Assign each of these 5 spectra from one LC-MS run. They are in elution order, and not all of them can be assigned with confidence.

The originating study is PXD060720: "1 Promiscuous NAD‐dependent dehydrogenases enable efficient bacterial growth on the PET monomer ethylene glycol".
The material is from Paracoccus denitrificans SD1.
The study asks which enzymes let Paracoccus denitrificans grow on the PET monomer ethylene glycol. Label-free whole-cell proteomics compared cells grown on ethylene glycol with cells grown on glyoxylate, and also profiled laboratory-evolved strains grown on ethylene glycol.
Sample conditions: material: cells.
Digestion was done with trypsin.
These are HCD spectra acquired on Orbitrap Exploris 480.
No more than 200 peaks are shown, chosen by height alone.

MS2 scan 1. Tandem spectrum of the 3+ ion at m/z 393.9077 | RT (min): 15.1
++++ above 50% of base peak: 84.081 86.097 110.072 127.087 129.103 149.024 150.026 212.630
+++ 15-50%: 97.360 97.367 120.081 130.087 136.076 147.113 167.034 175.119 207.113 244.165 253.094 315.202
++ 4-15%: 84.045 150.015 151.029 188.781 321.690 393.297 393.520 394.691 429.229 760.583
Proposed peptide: no reliable match

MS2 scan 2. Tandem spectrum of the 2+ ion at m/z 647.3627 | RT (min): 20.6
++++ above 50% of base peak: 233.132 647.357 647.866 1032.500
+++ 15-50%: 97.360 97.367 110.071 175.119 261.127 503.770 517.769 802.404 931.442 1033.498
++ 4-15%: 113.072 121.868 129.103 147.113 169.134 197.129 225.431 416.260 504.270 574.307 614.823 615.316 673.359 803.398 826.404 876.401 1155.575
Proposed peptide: no peptide assigned

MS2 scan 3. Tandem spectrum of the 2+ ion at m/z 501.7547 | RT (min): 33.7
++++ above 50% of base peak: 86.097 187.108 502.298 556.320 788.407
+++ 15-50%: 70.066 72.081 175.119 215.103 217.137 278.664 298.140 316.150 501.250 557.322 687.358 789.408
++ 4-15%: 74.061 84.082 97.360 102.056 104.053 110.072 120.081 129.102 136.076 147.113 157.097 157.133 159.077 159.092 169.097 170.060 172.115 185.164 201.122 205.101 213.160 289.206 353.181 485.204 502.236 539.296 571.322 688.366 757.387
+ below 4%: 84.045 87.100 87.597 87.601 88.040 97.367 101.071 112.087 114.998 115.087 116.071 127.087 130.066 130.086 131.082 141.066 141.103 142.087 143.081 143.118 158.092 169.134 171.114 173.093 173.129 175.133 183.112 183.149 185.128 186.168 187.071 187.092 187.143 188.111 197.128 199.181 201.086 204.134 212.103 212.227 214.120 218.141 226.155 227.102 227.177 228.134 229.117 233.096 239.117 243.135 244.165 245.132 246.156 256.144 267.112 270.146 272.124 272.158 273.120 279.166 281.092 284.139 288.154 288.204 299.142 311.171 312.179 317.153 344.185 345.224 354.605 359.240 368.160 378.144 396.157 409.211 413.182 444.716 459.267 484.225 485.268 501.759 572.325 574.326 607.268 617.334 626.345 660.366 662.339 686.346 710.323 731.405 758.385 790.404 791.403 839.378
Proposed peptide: no reliable match

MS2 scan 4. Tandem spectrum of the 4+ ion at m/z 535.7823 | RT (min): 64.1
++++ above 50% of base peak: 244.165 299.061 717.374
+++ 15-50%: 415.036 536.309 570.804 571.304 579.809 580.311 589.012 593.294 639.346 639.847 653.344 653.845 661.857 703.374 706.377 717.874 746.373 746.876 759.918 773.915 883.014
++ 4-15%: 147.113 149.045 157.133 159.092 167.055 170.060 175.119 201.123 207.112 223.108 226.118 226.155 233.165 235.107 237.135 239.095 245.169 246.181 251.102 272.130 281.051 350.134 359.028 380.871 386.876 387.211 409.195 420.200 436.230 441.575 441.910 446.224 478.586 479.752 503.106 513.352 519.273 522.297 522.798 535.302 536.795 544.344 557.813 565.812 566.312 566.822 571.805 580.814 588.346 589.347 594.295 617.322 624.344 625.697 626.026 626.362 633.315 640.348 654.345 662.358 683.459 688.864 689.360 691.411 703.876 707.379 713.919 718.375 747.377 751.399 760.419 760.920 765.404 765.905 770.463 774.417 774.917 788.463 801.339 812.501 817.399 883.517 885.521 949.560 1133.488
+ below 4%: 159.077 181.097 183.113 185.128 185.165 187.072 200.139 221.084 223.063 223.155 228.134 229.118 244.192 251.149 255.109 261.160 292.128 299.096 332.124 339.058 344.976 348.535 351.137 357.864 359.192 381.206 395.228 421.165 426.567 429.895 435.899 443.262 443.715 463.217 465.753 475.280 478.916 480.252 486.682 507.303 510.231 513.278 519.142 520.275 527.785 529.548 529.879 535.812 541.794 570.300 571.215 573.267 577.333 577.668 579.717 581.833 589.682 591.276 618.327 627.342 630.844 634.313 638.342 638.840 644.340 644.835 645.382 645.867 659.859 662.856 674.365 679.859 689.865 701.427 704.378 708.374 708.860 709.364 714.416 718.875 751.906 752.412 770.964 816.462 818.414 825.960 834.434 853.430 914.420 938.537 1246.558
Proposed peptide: no confident match
Several fragments fit a peptide of similar m/z: ADYAISYQPQLHLQVHEGLPLKR (5+, m/z 536.09): y1 at 175.119, b2 at 187.072, b3 at 350.134, y4 at 513.352, y6 at 683.459, y7 at 812.501, y8 at 949.560

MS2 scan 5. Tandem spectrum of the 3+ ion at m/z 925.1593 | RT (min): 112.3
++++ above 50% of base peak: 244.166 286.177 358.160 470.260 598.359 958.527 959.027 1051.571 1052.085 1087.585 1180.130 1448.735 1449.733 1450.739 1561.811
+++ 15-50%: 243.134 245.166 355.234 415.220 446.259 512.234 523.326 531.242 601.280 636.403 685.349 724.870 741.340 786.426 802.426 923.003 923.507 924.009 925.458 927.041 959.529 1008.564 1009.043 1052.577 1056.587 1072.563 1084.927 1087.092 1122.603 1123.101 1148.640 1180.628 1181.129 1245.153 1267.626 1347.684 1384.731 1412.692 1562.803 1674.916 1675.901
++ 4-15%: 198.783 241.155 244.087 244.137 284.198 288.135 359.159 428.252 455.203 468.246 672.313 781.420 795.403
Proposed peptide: unassigned
Several fragments fit a peptide of similar m/z: TALEDAASVAGLLITTEAMIAEKPEPK (3+, m/z 923.82): y2 at 244.166, b3 at 286.177, b4 at 415.220, y4 at 470.260, y5 at 598.359, b6 at 601.280